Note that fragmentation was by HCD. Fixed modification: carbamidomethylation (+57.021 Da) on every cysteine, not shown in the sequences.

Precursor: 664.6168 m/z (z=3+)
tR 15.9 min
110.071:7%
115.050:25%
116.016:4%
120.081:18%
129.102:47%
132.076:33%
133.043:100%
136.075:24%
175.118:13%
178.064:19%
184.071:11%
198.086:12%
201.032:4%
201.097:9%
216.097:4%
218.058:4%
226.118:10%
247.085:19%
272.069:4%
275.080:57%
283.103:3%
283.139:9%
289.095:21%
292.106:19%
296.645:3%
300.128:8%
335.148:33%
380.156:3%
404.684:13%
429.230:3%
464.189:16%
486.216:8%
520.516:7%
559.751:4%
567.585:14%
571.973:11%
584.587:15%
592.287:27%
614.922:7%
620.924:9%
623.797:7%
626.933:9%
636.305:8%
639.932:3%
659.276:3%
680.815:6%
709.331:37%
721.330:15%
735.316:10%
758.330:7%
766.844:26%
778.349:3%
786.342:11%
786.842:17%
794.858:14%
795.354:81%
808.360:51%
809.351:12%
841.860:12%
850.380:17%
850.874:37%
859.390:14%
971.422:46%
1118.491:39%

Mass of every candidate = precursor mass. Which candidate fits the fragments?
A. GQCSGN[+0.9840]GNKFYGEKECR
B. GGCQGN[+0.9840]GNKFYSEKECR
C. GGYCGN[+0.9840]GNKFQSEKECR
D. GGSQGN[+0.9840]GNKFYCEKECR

The answer is B.

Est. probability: 99%
Labelled peaks:
mz,ion
175.118,y1
335.148,y2
464.189,y3
592.287,y4
296.645,y4++
721.330,y5
808.360,y6
404.684,y6++
971.422,y7
486.216,y7++
1118.491,y8
559.751,y8++
623.797,y9++
680.815,y10++
709.331,y11++
766.844,y12++
795.354,y13++
859.390,y14++
115.050,b2
275.080,b3
758.330,y12-NH3++
786.342,y13-H2O++
786.842,y13-NH3++
850.380,y14-H2O++
850.874,y14-NH3++
247.085,a3
218.058,int(GC)
289.095,int(CQ)
120.081,Imm-F
133.043,Imm-C(cam)
136.075,Imm-Y